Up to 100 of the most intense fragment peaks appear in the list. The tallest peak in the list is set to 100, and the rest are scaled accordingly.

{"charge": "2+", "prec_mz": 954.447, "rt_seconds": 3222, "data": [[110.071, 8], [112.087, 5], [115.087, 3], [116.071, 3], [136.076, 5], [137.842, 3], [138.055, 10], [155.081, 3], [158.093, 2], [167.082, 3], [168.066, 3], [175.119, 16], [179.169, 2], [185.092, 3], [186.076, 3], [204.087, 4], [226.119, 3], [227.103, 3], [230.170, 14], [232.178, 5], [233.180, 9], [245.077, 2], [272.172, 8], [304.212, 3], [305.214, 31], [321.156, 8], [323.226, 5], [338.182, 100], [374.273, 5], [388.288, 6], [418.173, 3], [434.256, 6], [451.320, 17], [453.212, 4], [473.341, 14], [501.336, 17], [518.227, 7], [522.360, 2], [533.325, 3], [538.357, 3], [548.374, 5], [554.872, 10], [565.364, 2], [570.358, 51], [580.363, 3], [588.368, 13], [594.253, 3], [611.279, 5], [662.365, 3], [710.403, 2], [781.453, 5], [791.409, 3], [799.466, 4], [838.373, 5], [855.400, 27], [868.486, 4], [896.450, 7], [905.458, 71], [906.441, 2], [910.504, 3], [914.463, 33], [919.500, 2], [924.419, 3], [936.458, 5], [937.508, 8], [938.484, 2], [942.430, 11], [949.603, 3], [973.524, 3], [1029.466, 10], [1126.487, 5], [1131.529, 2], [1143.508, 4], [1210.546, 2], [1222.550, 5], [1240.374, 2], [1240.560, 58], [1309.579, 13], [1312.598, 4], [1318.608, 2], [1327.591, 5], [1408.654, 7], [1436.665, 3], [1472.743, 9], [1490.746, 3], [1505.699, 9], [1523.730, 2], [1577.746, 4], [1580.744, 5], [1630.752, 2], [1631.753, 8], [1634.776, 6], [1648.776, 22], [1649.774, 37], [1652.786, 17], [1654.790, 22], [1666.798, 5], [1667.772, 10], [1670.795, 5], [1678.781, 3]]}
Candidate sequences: {"(tmtpro)-PVS(ph)PNSSPFGTDYR": "99%"}
Mods: a TMTpro tag on the N-terminus and phosphorylation on S3
Chemical formula: C75[13C]7H124N19[15N]2O29P
Matched intensity: 55%
Explained peaks: 338.18: y2 | 905.46: prec-H3PO4(2+) | 1240.56: y11 | 570.36: b3-H3PO4 | 305.21: whole tag | 855.40: y7 | 501.34: b2 | 175.12: y1 | 473.34: a2 | 1309.58: y12-H3PO4 | 942.43: y8 | 1029.47: y9 | 1472.74: b12-H3PO4 | 321.16: y2-NH3 | 1408.65: y13-H3PO4 | 518.23: int(PFGTD) | 1222.55: y11-H2O | 374.27: a1 | 611.28: y5 | 1126.49: y10-NH3 | 112.09: Imm-R-NH3 | 136.08: Imm-Y | 781.45: b5-H3PO4 | 838.37: y7-NH3 | 1143.51: y10 | 868.49: b6-H3PO4 | 453.21: y3 | 167.08: int(SP-H2O) | 185.09: int(SP) | 924.42: y8-H2O | 594.25: y5-NH3 | 158.09: y1-NH3

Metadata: Organism: Homo sapiens. The sample: strain: HEC-50B; material: cells; time: 12 days culture; extract: phosphopeptides (Fe-NTA enrichment); mixed conditions: wild type and MAPK14 knockout, 2D monolayer and 3D spheroid; fraction: 4. The protease used was trypsin. Acquisition: HCD on Orbitrap Exploris 480.